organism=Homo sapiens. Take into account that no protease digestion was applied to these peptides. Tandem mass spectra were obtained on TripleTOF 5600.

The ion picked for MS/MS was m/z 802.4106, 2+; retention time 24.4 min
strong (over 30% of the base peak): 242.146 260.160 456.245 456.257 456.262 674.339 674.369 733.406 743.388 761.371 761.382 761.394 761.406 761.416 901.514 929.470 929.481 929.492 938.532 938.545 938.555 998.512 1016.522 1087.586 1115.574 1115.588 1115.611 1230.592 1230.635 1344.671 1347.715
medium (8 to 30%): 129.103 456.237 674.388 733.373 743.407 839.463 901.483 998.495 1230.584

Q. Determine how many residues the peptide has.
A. It contains 15 residues.

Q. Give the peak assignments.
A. 260.160: y2, 456.257: b4, 674.369: b6, 761.394: b7, 929.481: b9, 1016.522: b10, 1115.588: b11, 1230.592: b12, 1344.671: b13, 743.388: b7-H2O, 456.237: b9-H2O 2+, 998.512: b10-H2O, 1087.586: a11

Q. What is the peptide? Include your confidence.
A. RIADAFSPASVDNQL (near certain)